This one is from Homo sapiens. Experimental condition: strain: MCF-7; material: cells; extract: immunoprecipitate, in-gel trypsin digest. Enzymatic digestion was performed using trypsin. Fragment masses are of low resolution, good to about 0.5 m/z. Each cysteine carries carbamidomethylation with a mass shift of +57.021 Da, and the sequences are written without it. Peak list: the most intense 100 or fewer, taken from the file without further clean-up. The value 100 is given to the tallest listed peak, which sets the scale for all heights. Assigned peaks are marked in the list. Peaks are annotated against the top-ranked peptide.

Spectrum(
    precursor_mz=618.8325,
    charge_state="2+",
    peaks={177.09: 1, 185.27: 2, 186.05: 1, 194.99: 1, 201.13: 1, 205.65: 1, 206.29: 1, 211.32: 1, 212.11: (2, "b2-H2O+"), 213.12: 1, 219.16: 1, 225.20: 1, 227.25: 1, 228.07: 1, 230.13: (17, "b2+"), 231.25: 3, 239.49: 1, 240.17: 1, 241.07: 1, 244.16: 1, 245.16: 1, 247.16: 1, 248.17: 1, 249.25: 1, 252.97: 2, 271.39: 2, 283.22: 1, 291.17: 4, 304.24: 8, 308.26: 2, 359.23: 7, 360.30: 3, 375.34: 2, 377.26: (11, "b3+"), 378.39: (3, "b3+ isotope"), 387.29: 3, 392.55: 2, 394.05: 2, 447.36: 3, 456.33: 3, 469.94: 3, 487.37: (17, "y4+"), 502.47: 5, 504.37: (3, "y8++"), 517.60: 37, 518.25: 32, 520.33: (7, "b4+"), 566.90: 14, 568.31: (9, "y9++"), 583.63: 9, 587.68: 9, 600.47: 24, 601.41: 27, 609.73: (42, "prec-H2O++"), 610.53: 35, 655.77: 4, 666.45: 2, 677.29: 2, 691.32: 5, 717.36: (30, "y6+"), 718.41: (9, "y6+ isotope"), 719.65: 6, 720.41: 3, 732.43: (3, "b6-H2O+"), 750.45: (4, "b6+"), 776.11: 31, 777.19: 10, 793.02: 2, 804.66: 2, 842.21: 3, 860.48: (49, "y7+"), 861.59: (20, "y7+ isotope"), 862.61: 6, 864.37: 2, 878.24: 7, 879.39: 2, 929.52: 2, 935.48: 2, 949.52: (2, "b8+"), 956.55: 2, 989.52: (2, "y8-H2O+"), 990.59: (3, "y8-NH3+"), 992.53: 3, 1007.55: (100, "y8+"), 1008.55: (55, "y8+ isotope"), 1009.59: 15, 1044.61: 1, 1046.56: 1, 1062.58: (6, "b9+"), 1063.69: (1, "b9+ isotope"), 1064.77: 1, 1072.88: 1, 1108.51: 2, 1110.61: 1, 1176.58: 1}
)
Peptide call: TKFE(me)TEQALR, 0.90
Mass error: -0.4 ppm
Matched intensity: 52%
Cleavages seen: 7 of 9
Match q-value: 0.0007
Measured neutral mass: 1235.650 Da